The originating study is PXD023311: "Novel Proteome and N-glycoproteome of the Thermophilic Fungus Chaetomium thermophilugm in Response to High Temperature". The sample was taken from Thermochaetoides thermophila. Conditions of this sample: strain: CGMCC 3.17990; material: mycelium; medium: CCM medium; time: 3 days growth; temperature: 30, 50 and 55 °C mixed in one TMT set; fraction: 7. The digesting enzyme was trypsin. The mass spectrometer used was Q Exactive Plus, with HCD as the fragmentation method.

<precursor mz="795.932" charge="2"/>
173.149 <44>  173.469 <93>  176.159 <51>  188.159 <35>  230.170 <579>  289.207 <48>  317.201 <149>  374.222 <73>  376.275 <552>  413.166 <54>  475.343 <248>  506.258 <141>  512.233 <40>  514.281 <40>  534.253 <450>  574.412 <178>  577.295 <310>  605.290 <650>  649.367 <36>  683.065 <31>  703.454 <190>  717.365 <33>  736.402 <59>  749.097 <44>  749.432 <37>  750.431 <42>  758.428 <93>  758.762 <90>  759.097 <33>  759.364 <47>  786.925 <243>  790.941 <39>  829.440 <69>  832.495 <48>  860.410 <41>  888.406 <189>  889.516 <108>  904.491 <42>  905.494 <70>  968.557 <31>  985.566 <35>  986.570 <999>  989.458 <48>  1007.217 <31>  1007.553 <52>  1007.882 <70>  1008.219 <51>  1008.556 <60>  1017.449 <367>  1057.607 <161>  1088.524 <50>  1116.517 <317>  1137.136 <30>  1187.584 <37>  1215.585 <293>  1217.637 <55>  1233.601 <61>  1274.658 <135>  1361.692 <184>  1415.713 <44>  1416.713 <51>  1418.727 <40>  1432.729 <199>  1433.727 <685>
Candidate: [TMT6plex]-SGC[Carbamidomethyl]APGEEVVK[TMT6plex]
Est. probability: 0.99
Modifications: a TMT 6/10/11-plex tag on the N-terminus, carbamidomethylation on C3 and a TMT 6/10/11-plex tag on K11
Monoisotopic mass: 1589.8489 Da
Matched intensity: 73%
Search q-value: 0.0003
Organism: Chaetomium thermophilum
Order taken from the database: none
Annotation: 986.570: y7, 605.290: b4, 230.170: cleaved tag, 376.275: y1, 534.253: b3, 1017.449: b8, 1116.517: b9, 577.295: a4, 1215.585: b10, 475.343: y2, 786.925: precursor-18(2+), 703.454: y4, 888.406: b7, 574.412: y3, 1057.607: y8, 317.201: b1, 506.258: a3, 1274.658: y10, 889.516: y6, 374.222: b2, 1217.637: y9, 413.166: int(PGEE), 1088.524: a9, 289.207: a1, 989.458: a8, 832.495: y5, 759.364: b6, 860.410: a7, 512.233: int(PGEEV), 1187.584: a10, 968.557: y7-18